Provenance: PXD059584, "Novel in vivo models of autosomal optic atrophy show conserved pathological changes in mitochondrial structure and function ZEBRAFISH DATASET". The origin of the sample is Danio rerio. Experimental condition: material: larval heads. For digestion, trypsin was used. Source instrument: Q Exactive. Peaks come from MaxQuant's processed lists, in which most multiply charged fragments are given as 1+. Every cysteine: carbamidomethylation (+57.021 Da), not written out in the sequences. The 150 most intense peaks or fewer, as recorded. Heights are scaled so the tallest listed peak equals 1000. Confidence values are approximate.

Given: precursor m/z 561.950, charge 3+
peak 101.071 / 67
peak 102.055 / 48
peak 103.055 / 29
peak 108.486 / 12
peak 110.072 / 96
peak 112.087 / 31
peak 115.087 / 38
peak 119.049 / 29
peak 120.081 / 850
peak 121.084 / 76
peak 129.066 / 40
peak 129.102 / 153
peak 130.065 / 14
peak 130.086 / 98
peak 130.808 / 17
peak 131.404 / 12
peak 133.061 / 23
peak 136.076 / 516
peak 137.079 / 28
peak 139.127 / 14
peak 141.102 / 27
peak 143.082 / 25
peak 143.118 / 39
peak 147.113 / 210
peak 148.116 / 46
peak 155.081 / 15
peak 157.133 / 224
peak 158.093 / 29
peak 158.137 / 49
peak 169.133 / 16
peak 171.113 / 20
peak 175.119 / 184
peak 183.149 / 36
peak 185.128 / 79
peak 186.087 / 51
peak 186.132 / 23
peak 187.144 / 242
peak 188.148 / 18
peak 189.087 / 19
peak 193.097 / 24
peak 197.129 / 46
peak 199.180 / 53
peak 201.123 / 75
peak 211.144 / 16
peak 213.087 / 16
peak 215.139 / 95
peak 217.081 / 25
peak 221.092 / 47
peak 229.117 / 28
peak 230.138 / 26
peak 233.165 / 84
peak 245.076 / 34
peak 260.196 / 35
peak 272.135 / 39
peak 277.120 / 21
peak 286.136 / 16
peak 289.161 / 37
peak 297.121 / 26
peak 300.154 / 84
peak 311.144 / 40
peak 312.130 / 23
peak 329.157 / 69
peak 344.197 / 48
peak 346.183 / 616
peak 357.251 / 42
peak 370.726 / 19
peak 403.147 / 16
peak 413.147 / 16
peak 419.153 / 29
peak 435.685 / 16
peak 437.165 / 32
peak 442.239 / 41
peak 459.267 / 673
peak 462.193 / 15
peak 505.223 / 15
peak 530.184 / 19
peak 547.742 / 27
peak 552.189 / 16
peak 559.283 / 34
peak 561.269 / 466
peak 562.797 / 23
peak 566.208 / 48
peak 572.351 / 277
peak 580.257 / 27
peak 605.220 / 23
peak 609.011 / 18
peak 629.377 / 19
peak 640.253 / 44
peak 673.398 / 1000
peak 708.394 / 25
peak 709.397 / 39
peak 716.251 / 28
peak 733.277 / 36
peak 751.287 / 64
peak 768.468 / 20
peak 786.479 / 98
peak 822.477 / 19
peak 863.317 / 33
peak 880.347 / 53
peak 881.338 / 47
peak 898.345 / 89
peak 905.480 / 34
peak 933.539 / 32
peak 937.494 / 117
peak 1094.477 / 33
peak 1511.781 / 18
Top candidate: YGTDEGQFITILGNR
Assignment confidence: 99%
Alternative assignments: nothing close
Backbone bonds with an ion: 11 of 14
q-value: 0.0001
Protein: Annexin (anxa5b, Q803A1)
Protein's organism: Danio rerio
Order not shown by the fragments: Y1-G2, T3-D4, G6-Q7
Assignments: 101.07 = Q immonium, 102.06 = E immonium, 112.09 = R-NH3 immonium, 120.08 = F immonium, 121.08 = F immonium 13C, 136.08 = Y immonium, 137.08 = Y immonium 13C, 143.12 = int(LG-CO), 158.09 = y1-NH3, 171.11 = int(LG), 175.12 = y1, 186.09 = int(GQ), 187.14 = int(IT-CO), 188.15 = int(IT-CO) 13C, 189.09 = int(TD-CO), 193.10 = a2, 197.13 = int(IT-H2O), 215.14 = int(IT), 217.08 = int(TD), 221.09 = b2, 230.14 = y4(2+), 245.08 = int(DE), 272.14 = y2-NH3, 289.16 = y2, 329.16 = y3-NH3, 346.18 = y3, 403.15 = int(GTDE), 419.15 = b4-H2O, 437.17 = b4, 442.24 = y4-NH3, 459.27 = y4, 566.21 = b5, 572.35 = y5, 605.22 = b6-H2O, 673.40 = y6, 733.28 = b7-H2O, 751.29 = b7, 768.47 = y7-H2O, 786.48 = y7, 880.35 = b8-H2O, 881.34 = b8-NH3, 1094.48 = b10-H2O